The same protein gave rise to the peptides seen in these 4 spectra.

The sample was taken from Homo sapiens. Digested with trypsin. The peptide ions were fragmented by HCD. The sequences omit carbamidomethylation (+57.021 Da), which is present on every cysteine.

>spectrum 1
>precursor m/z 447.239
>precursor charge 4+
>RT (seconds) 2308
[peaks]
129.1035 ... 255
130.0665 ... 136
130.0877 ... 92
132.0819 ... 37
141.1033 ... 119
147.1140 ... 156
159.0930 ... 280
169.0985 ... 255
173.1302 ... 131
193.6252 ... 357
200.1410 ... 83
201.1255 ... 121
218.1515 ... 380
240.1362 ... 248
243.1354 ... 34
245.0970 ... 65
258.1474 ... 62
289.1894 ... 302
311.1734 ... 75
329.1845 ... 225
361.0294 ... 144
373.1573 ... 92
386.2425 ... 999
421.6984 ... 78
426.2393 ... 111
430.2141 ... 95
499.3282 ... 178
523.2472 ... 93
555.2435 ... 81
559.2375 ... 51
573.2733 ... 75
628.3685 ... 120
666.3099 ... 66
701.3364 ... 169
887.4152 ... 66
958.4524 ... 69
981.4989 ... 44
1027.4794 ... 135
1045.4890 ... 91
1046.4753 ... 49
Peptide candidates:
  KAEPM(ox)QWASLELPAAK: 99%
Peaks accounted for: {"y1-18": 129.1035, "y1-17": 130.0877, "int. PA-28": 141.1033, "y1": 147.1140, "W immonium": 159.0930, "int. PA": 169.0985, "y4^2": 193.6252, "b2": 200.1410, "y2-17": 201.1255, "y2": 218.1515, "int. PAA": 240.1362, "int. LE": 243.1354, "int. PM(ox)": 245.0970, "y3": 289.1894, "b3-18": 311.1734, "b3": 329.1845, "int. PM(ox)Q": 373.1573, "y4": 386.2425, "b4": 426.2393, "y5": 499.3282, "b9^2": 523.2472, "int. PM(ox)QW": 559.2375, "b5": 573.2733, "y6": 628.3685, "b6": 701.3364, "b7": 887.4152, "b8": 958.4524, "b9-18": 1027.4794, "b9": 1045.4890}

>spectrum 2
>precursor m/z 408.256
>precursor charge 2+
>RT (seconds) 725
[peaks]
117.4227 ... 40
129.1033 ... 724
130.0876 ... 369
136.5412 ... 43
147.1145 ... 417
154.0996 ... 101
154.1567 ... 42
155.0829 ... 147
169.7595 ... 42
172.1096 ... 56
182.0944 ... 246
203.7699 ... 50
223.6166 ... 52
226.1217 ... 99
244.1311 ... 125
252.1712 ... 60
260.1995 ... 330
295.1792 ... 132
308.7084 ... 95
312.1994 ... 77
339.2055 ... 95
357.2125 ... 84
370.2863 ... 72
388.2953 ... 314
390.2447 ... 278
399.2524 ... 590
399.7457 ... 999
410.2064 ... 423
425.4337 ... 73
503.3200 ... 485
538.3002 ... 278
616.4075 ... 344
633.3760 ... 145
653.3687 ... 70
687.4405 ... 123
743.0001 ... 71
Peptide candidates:
  QALDKLK: 99%
Peaks accounted for: {"y1-18": 129.1033, "y1-17": 130.0876, "y1": 147.1145, "a2": 172.1096, "b2-18": 182.0944, "int. DK": 244.1311, "y2": 260.1995, "b3-18": 295.1792, "y5^2": 308.7084, "y3-18": 370.2863, "y3": 388.2953, "p-18^2": 399.2524, "p-17^2": 399.7457, "b4-18": 410.2064, "y4": 503.3200, "b5-18": 538.3002, "y5": 616.4075, "y6": 687.4405}

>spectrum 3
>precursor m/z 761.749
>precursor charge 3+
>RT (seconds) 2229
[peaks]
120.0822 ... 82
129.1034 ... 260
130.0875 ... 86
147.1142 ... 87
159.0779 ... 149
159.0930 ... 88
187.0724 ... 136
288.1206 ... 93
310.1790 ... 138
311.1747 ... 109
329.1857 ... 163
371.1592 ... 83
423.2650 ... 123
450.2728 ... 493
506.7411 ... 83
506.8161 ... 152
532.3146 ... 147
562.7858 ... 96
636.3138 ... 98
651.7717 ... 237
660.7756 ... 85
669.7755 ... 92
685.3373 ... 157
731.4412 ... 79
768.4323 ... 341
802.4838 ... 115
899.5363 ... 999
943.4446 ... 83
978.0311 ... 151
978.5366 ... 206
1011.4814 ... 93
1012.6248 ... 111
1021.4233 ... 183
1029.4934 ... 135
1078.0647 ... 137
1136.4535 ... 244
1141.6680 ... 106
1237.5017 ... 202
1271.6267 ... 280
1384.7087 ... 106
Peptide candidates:
  KAEPMQWASLELPAAKKQEK: 99%
Peaks accounted for: {"y1-18": 129.1034, "y1-17": 130.0875, "y1": 147.1142, "int. AS": 159.0779, "W immonium": 159.0930, "b3-18": 311.1747, "b3": 329.1857, "y8^2": 450.2728, "b9-17^2": 506.7411, "y9^2": 506.8161, "y4": 532.3146, "b10-18^2": 562.7858, "b11^2": 636.3138, "b6": 685.3373, "y6": 731.4412, "y7": 802.4838, "y8": 899.5363, "y17^2": 978.0311, "y17^2 iso1": 978.5366, "b9-18": 1011.4814, "y9": 1012.6248, "b9": 1029.4934, "y19^2": 1078.0647, "y10": 1141.6680, "b11": 1271.6267, "b12": 1384.7087}

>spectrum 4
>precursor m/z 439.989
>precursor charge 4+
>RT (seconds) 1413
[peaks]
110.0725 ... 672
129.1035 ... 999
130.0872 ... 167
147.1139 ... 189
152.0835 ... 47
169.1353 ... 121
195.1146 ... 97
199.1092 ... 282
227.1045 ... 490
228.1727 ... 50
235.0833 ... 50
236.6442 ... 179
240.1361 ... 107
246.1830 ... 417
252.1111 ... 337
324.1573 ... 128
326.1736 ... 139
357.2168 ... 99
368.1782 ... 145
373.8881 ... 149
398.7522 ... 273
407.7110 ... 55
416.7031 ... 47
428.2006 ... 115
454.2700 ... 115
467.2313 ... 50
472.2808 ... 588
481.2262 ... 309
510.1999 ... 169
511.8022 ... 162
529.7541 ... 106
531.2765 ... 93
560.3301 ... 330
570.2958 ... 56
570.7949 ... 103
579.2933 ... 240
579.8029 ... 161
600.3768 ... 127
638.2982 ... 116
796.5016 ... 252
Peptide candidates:
  (ac)-HNSEKPPEPVKPEVK: 99%
Peaks accounted for: {"H immonium": 110.0725, "y1-18": 129.1035, "y1-17": 130.0872, "y1": 147.1139, "a1": 152.0835, "int. PP": 195.1146, "int. PE-28": 199.1092, "int. PE": 227.1045, "y2-18": 228.1727, "y4^2": 236.6442, "y2": 246.1830, "int. PPE": 324.1573, "int. EPV": 326.1736, "y3-18": 357.2168, "b6^2": 368.1782, "y10^3": 373.8881, "y7^2": 398.7522, "b7^2": 416.7031, "y4-18": 454.2700, "y4": 472.2808, "b8^2": 481.2262, "b4": 510.1999, "y9^2": 511.8022, "b9^2": 529.7541, "y10^2": 560.3301, "b10^2": 579.2933, "y5": 600.3768, "b5": 638.2982, "y7": 796.5016}

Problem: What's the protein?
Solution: Cysteine and histidine-rich domain-containing protein 1 (CHORDC1, Q9UHD1).

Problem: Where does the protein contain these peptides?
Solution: HNSEKPPEPVKPEVK (64-78), QALDKLK (128-134), KAEPMQWASLELPAAK (306-321), KAEPMQWASLELPAAKKQEK (306-325).

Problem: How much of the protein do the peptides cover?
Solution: A total of 42 of 332 residues (13%).